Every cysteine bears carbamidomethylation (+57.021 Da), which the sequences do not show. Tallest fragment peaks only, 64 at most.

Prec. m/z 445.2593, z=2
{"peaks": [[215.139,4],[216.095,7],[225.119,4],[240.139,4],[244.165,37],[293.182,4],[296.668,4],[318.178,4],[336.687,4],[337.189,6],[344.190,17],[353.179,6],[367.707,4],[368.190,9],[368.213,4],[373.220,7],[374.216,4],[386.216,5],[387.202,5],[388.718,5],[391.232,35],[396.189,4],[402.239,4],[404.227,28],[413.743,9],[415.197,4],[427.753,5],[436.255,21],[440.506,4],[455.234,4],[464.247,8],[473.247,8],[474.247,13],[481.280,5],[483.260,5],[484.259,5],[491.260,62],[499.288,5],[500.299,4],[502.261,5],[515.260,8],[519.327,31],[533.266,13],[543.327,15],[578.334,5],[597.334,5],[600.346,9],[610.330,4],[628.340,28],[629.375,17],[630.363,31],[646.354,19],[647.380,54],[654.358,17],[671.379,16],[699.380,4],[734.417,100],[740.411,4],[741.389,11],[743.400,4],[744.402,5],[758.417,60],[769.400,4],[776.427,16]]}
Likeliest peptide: (+42.01)-LSQKFPK (confidence 80%)
Matched peaks: 215.139 a2 | 216.095 internal SQ | 225.119 b2-H2O | 244.165 y2 | 344.190 internal SQK | 353.179 b3-H2O | 367.707 y6^2 | 373.220 y3-H2O | 391.232 y3 | 404.227 internal QKF | 436.255 parent-H2O^2 | 481.280 b4-H2O | 491.260 internal SQKF | 499.288 b4 | 519.327 y4 | 628.340 b5-H2O | 630.363 y5-NH3 | 646.354 b5 | 647.380 y5 | 734.417 y6 | 743.400 b6

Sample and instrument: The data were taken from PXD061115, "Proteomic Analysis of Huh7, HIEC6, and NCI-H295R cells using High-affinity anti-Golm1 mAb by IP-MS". The sample was sourced from Homo sapiens. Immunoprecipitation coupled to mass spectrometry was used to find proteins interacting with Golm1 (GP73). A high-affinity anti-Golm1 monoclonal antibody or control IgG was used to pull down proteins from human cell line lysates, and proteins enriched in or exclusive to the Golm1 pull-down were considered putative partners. The sample: strain: HIEC-6; treatment: anti-Golm1 (GP73) antibody pull-down; extract: immunoprecipitation. Proteolysis: trypsin. The instrument in this experiment was Bruker Daltonics timsTOF series.